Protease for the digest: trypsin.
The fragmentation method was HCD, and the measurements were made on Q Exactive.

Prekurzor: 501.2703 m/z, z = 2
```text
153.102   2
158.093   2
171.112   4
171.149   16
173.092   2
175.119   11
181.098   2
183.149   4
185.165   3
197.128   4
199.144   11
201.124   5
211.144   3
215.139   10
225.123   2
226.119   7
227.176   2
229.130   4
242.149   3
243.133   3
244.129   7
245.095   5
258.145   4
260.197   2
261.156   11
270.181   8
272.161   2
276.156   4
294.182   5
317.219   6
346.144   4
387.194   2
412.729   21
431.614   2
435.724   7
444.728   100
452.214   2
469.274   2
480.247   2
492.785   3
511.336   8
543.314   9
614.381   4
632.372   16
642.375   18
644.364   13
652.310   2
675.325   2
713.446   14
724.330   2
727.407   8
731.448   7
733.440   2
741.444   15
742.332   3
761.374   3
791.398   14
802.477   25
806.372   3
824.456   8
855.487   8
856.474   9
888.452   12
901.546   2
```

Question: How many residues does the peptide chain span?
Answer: The peptide has 9 residues.

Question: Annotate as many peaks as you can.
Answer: 183.149 (a2), 211.144 (b2), 260.197 (y2), 272.161 (y5^2+), 294.182 (b3-64), 317.219 (y3), 346.144 (internal-PM[Oxidation]T), 387.194 (y7-18^2+), 412.729 (y8-64^2+), 435.724 (y8-18^2+), 444.728 (y8^2+), 469.274 (precursor-64^2+), 543.314 (y5), 644.364 (y6), 724.330 (b7-18), 791.398 (y7), 824.456 (y8-64), 888.452 (y8)

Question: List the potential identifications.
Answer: IPM[Oxidation]TPEGLK, very strong
Probably co-isolated: VVAVGTTVVR (2+), giving 175.119 (y1), 199.144 (b2), 270.181 (b3), 632.372 (y6), 802.477 (y8), 901.546 (y9)